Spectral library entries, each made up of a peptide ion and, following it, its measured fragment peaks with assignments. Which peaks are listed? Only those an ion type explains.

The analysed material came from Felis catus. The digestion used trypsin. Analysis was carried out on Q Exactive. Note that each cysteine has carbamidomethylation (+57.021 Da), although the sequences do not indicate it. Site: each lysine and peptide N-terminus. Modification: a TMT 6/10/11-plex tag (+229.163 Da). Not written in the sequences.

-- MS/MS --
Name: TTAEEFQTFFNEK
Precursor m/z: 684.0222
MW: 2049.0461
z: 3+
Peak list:
#1 101.071  5.6 (Imm-Q)
#2 102.056  7.3 (Imm-E)
#3 120.081  100.0 (Imm-F)
#4 221.129  4.6 (int(TF-CO))
#5 230.170  29.4 (tag ion)
#6 231.113  2.3 (int(TF-H2O))
#7 249.124  2.0 (int(TF))
#8 262.119  1.4 (int(FN))
#9 276.134  3.8 (int(FQ))
#10 331.218  3.5 (b1)
#11 376.276  21.6 (y1)
#12 432.265  4.4 (b2)
#13 487.307  2.8 (y2-H2O)
#14 503.303  9.2 (b3)
#15 505.319  11.3 (y2)
#16 602.337  4.2 (y3-NH3)
#17 604.351  3.3 (a4)
#18 619.361  19.3 (y3)
#19 632.346  19.9 (b4)
#20 743.385  2.1 (b5-H2O)
#21 749.405  2.4 (y4-NH3)
#22 761.389  44.7 (b5)
#23 766.431  17.1 (y4)
#24 880.463  4.8 (a6)
#25 890.447  1.4 (b6-H2O)
#26 896.471  1.9 (y5-NH3)
#27 908.455  14.3 (b6)
#28 913.503  5.8 (y5)
#29 1008.515  1.2 (a7)
#30 1014.550  3.8 (y6)
#31 1036.513  4.6 (b7)
#32 1119.558  4.4 (b8-H2O)
Chance of being right: 99%

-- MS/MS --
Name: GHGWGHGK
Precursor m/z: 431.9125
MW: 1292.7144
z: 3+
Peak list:
#1 110.072  100.0 (Imm-H)
#2 159.092  28.3 (Imm-W)
#3 167.093  18.3 (int(HG-CO))
#4 195.088  16.2 (int(HG))
#5 212.629  12.2 (b2²⁺)
#6 230.170  64.9 (tag ion)
#7 241.141  2.9 (b3²⁺)
#8 285.682  28.5 (y3²⁺)
#9 287.192  9.5 (b1)
#10 314.191  3.6 (y4²⁺)
#11 334.181  3.3 (b4²⁺)
#12 362.689  3.3 (b5²⁺)
#13 376.275  17.7 (y1)
#14 396.255  12.9 (a2)
#15 424.251  13.3 (b2)
#16 453.275  4.6 (a3)
#17 481.273  24.3 (b3)
#18 627.373  11.0 (y4)
#19 639.352  13.2 (a4)
#20 667.347  8.9 (b4)
#21 724.377  16.0 (b5)
Chance of being right: 98%

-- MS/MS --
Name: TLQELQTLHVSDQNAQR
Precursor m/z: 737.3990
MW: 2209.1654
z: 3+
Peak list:
#1 101.072  9.6 (Imm-Q)
#2 102.055  5.3 (Imm-E)
#3 110.072  75.9 (Imm-H)
#4 112.087  1.8 (Imm-R-NH3)
#5 158.093  5.1 (y1-NH3)
#6 175.119  20.0 (y1)
#7 209.140  12.0 (int(HV-CO))
#8 223.156  1.5 (int(LH-CO))
#9 230.170  100.0 (tag ion)
#10 237.135  7.7 (int(HV))
#11 242.150  2.2 (int(LQ))
#12 251.150  4.5 (int(LH))
#13 286.149  1.6 (y2-NH3)
#14 331.217  5.1 (b1)
#15 374.216  2.0 (y3)
#16 444.301  9.5 (b2)
#17 519.247  1.6 (y9-NH3²⁺)
#18 527.755  7.6 (y9²⁺)
#19 572.362  12.6 (b3)
#20 599.287  2.1 (y5-NH3)
#21 616.316  20.8 (y5)
#22 638.372  1.9 (b9-H2O²⁺)
#23 647.370  8.9 (b9²⁺)
#24 673.405  6.2 (a4)
#25 696.904  1.6 (b10²⁺)
#26 701.403  38.5 (b4)
#27 731.345  7.0 (y6)
#28 786.488  1.6 (a5)
#29 814.490  17.2 (b5)
#30 818.375  34.5 (y7)
#31 917.444  31.1 (y8)
#32 942.545  10.2 (b6)
#33 1025.596  7.2 (b7-H2O)
#34 1037.477  1.7 (y9-NH3)
#35 1043.594  9.8 (b7)
#36 1054.505  17.5 (y9)
#37 1156.667  6.2 (b8)
#38 1167.576  1.9 (y10)
Chance of being right: 99%

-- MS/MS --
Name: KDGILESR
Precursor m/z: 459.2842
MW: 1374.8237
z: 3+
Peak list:
#1 102.056  4.8 (Imm-E)
#2 112.087  13.6 (Imm-R-NH3)
#3 158.093  25.4 (y1-NH3)
#4 175.119  45.7 (y1)
#5 230.171  100.0 (tag ion)
#6 245.125  11.3 (y2-NH3)
#7 262.151  80.2 (y2)
#8 294.219  3.9 (b1²⁺)
#9 351.732  37.7 (b2²⁺)
#10 380.242  19.5 (b3²⁺)
#11 436.785  28.4 (b4²⁺)
#12 453.279  9.0 (precursor-H2O³⁺)
#13 493.327  20.3 (b5²⁺)
#14 504.274  5.0 (y4)
#15 557.848  35.8 (b6²⁺)
#16 674.384  25.3 (y6)
#17 789.413  4.7 (y7)
Chance of being right: 99%

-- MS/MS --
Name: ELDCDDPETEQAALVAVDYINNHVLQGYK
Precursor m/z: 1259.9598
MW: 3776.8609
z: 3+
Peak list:
#1 101.071  5.6 (Imm-Q)
#2 102.055  2.2 (Imm-E)
#3 110.071  9.6 (Imm-H)
#4 136.076  6.7 (Imm-Y)
#5 199.108  2.1 (int(PE-CO))
#6 200.103  2.7 (int(QA))
#7 203.102  1.9 (int(ET-CO))
#8 209.140  2.8 (int(HV-CO))
#9 213.087  4.7 (int(DP))
#10 227.103  10.4 (int(PE))
#11 230.170  25.4 (tag ion)
#12 231.098  7.0 (int(ET))
#13 237.135  2.6 (int(HV))
#14 252.109  4.5 (int(NH))
#15 256.165  2.1 (int(AAL))
#16 271.140  6.4 (int(QAA))
#17 284.197  2.5 (int(ALV))
#18 310.140  16.1 (int(PET-H2O))
#19 328.151  7.4 (int(PET))
#20 329.147  5.1 (int(EQA))
#21 331.217  6.3 (a1)
#22 359.156  6.6 (int(TEQ))
#23 359.211  13.1 (b1)
#24 366.148  6.7 (int(NNH))
#25 376.277  19.5 (y1)
#26 430.192  2.6 (int(TEQA))
#27 444.300  2.3 (a2)
#28 457.193  5.9 (int(PETE))
#29 465.218  4.8 (int(NNHV))
#30 472.295  7.8 (b2)
#31 539.342  8.8 (y2)
#32 585.247  5.9 (int(PETEQ))
#33 587.325  26.2 (b3)
#34 594.344  2.2 (y8²⁺)
#35 596.362  32.4 (y3)
#36 656.283  2.5 (int(PETEQA))
#37 707.392  7.8 (y4-NH3)
#38 724.422  16.7 (y4)
#39 747.348  4.9 (b4)
#40 789.424  5.2 (y11²⁺)
#41 837.504  34.0 (y5)
#42 846.940  2.0 (y12²⁺)
#43 862.380  22.7 (b5)
#44 931.991  2.5 (y14²⁺)
#45 936.575  16.7 (y6)
#46 959.397  4.9 (b6-H2O)
#47 977.409  100.0 (b6)
#48 1073.616  10.1 (y7)
#49 1187.651  6.8 (y8)
#50 1203.506  22.4 (b8)
#51 1286.515  2.4 (b9-H2O)
#52 1301.713  9.5 (y9)
#53 1304.532  5.5 (b9)
#54 1433.603  10.4 (b10)
#55 1577.841  6.4 (y11)
#56 1791.941  2.1 (y13)
Chance of being right: 99%

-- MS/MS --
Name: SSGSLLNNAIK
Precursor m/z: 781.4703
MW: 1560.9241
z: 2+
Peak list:
#1 186.088  1.1 (int(NA))
#2 229.094  1.7 (int(NN))
#3 230.171  100.0 (tag ion)
#4 232.093  1.2 (int(SGS))
#5 289.208  10.0 (a1)
#6 300.130  5.0 (int(NNA))
#7 317.203  18.6 (b1)
#8 359.250  1.5 (y1-NH3)
#9 376.239  3.5 (a2)
#10 376.277  71.9 (y1)
#11 386.221  1.0 (b2-H2O)
#12 404.234  11.6 (b2)
#13 433.264  1.5 (a3)
#14 461.257  9.5 (b3)
#15 489.361  20.6 (y2)
#16 520.294  11.0 (a4)
#17 530.279  3.6 (b4-H2O)
#18 548.288  33.7 (b4)
#19 560.397  14.9 (y3)
#20 633.377  19.9 (a5)
#21 643.363  4.3 (b5-H2O)
#22 657.413  2.7 (y4-NH3)
#23 661.373  40.0 (b5)
#24 674.441  30.5 (y4)
#25 746.460  6.5 (a6)
#26 772.463  14.8 (precursor-H2O²⁺)
#27 772.959  30.8 (precursor-NH3²⁺)
#28 774.457  30.3 (b6)
#29 788.485  17.0 (y5)
#30 888.498  17.1 (b7)
#31 901.569  8.2 (y6)
#32 985.511  1.6 (b8-NH3)
#33 1002.543  18.8 (b8)
#34 1014.643  2.9 (y7)
#35 1045.580  4.3 (a9)
#36 1055.571  1.4 (b9-H2O)
#37 1056.551  1.5 (b9-NH3)
#38 1073.581  18.6 (b9)
#39 1186.664  12.7 (b10)
#40 1245.748  6.4 (y10)
Chance of being right: 99%